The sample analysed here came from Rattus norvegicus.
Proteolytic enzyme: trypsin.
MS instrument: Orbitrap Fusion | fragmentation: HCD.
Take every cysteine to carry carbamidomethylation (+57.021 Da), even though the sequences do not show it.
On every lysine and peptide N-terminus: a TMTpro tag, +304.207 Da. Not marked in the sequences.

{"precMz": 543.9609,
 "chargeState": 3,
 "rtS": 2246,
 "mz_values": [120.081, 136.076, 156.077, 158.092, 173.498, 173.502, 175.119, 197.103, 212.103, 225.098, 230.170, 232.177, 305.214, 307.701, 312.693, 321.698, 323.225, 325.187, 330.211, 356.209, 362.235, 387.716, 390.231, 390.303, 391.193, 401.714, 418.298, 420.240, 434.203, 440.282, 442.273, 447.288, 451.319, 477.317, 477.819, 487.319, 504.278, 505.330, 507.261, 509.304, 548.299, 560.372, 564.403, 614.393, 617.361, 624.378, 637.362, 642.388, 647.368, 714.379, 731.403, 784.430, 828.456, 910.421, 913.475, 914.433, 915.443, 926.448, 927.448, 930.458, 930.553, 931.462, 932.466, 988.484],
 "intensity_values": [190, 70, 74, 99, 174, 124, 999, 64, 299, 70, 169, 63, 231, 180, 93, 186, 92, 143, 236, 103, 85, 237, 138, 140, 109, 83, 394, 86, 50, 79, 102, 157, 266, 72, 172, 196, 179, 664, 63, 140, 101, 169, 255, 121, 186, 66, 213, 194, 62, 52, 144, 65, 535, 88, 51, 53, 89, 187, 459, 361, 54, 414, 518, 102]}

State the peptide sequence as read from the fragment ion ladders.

Given a precursor m/z of 543.9609 and a charge of 3+, the neutral mass equals 1628.861 Da.

y series, C-terminal end first, starting from the mass of water plus a proton (19.018):
y1 175.119: +156.101 = R
y3 391.193: +216.074 = a gap, perhaps D + T, or E + S
y4 504.278: +113.085 = L/I
y5 617.361: +113.083 = L/I
y6 731.403: +114.042 = N
y7 828.456: +97.053 = P
y8 988.484: +160.028 = C(+57.02)
Gap from the last y ion to MH+: 641.38 = an unresolved gap

Starting from a proton (1.007), the b series reads from the N-terminus:
b1 418.298: +417.291 = L/I with the terminal +304.21
b2 505.330: +87.032 = S
b3 642.388: +137.058 = H

Result: LSHCPNLL<216.074>R, incomplete where a mass is shown. Each L may be isoleucine.

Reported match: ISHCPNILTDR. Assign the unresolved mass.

The gap of 216.074 is TD, calculated 216.075.
Calculated mass 1628.863 Da; observed 1628.861 Da.

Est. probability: 99%
Matched peaks: y1 (175.119); b2 (505.330); y7 (828.456); b1 (418.298); intact tag (305.214); b2-H2O (487.319); b3 (642.388); y5 (617.361); b3++ (321.698); y4 (504.278); y6 (731.403); internal PNI (325.187); a1 (390.303); a3 (614.393); y3 (391.193); y8 (988.484); y1-NH3 (158.092); b3-H2O++ (312.693); b4++ (401.714); b3-H2O (624.378); b6++ (507.261); y6-NH3 (714.379)